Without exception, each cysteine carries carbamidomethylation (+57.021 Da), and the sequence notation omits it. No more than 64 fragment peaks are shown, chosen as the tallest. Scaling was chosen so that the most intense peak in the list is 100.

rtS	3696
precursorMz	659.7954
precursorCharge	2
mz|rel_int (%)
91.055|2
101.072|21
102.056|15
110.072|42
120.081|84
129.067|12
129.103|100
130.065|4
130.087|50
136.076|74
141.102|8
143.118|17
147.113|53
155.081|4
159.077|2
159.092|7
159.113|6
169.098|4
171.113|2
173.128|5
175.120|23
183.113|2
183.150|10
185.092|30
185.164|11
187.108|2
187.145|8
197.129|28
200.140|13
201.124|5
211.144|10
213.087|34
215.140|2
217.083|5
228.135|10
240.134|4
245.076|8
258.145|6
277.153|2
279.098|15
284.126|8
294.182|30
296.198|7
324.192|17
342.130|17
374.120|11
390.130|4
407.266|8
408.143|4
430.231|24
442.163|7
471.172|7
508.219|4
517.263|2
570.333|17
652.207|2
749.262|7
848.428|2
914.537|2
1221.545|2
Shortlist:
- PDEEYDYLFK 90%
Monoisotopic mass: 1317.5765 Da; Bonds covered: 8 of 9; Observed mass: 1317.576 Da; Stretches of unproven order: Y5-D6
Labelled peaks: 102.056 = immonium E | 120.081 = immonium F | 129.103 = y1-H2O | 130.087 = y1-NH3 | 136.076 = immonium Y | 147.113 = y1 | 185.092 = a2 | 213.087 = b2 | 217.083 = internal-DE-CO | 245.076 = internal-DE | 277.153 = y2-NH3 | 279.098 = internal-YD | 294.182 = y2 | 342.130 = b3 | 374.120 = internal-DEE | 390.130 = internal-EYD-H2O | 407.266 = y3 | 408.143 = internal-EYD | 442.163 = internal-YDY | 471.172 = b4 | 570.333 = y4 | 749.262 = b6 | 848.428 = y6 | 1221.545 = y9

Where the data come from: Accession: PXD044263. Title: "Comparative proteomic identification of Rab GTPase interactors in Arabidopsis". Sampled organism(s): Arabidopsis thaliana. Experimental condition: strain: Col-0; material: roots; treatment: naphthyl acetic acid; dose: 5 µM; time: 3 days after treatment (17 days growth); medium: 0.3x Murashige and Skoog, 1% sucrose, liquid; extract: anti-GFP co-immunoprecipitation of crosslinked microsomes. Proteins were proteolysed with trypsin. Mass spectrometer: Q Exactive.